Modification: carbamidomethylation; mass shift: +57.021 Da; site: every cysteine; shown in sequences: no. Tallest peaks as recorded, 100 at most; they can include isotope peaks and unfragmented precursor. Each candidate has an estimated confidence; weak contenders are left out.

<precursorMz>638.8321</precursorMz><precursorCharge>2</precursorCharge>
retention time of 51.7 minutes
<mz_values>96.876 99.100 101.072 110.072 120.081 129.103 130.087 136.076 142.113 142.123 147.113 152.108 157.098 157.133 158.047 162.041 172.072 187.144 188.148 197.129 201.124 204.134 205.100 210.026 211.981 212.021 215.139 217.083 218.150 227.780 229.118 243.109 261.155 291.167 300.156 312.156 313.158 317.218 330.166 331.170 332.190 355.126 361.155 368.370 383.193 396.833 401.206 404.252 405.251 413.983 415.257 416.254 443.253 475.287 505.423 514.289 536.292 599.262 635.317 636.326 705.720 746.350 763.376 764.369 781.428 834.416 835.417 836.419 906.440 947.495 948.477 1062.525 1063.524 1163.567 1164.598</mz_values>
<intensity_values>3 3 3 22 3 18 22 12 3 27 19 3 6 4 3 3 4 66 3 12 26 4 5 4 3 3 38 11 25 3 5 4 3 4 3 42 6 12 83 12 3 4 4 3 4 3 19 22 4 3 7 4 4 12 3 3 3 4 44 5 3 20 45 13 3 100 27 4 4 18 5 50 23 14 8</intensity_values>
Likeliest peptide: ITDLAQCASVAK, 0.99
Mods: only the fixed ones
Formula: C53H93N15O19S
Calculated mass: 1275.6493 Da
Explained intensity: 79%
Bonds covered: 11 of 11
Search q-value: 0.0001
Peaks accounted for:
- y1, 147.11
- y2, 218.15
- y3, 317.22
- y4, 404.25
- y5, 475.29
- y6, 635.32
- y7, 763.38
- y8, 834.42
- y9, 947.50
- y10, 1062.53
- y11, 1163.57
- b2, 215.14
- b3, 330.17
- b4, 443.25
- b5, 514.29
- y1-H2O, 129.10
- y1-NH3, 130.09
- y2-NH3, 201.12
- y7-NH3, 746.35
- b2-H2O, 197.13
- b3-H2O, 312.16
- a2, 187.14
- a4, 415.26
- int. TD, 217.08
- int. DL, 229.12
- int. DLA, 300.16
- int. TDLA, 401.21
- imm(Q), 101.07
- a2 M+1, 188.15
- b3-H2O M+1, 313.16
- b3 M+1, 331.17
- y8 M+1, 835.42
- y8 M+2, 836.42
- y10 M+1, 1063.52

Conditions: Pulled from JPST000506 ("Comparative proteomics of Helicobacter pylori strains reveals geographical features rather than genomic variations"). The study profiles the whole proteomes of 7 Helicobacter pylori strains by LC-MS/MS. It searches the data against a non-redundant tryptic peptide database built from 52 sequenced H. pylori genomes, so that strains without a sequenced genome can also be analysed. Strains are clustered by proteome profile and compared with genome-based clustering, and phosphorylation sites are identified. Experimental condition: organism: Helicobacter pylori. Proteolysis: trypsin.